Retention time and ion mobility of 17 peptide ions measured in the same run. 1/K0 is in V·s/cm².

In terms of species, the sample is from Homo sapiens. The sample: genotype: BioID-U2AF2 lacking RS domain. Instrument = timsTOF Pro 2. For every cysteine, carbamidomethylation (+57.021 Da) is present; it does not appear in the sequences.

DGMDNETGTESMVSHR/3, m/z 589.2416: 38.8 min, 1/K0 0.910
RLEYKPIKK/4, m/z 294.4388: 8.0 min, 1/K0 0.676
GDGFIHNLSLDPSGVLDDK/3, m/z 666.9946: 81.1 min, 1/K0 0.868
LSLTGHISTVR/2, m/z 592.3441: 47.1 min, 1/K0 0.964
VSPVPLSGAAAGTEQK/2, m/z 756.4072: 49.9 min, 1/K0 1.027
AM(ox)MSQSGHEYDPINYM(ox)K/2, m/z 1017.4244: 44.0 min, 1/K0 1.229
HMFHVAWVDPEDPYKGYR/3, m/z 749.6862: 64.7 min, 1/K0 0.988
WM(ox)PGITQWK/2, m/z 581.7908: 61.4 min, 1/K0 0.923
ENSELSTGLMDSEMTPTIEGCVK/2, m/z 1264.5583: 78.6 min, 1/K0 1.317
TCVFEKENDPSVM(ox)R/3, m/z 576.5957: 37.9 min, 1/K0 0.875
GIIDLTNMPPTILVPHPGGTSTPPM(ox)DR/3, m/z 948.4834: 90.0 min, 1/K0 1.015
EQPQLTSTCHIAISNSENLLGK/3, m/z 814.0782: 67.4 min, 1/K0 0.970
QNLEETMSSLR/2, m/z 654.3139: 59.3 min, 1/K0 0.958
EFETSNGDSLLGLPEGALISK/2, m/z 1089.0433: 89.1 min, 1/K0 1.224
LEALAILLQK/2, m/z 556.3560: 83.9 min, 1/K0 0.900
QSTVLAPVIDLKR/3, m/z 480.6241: 63.1 min, 1/K0 0.845
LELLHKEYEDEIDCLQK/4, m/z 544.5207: 64.3 min, 1/K0 0.822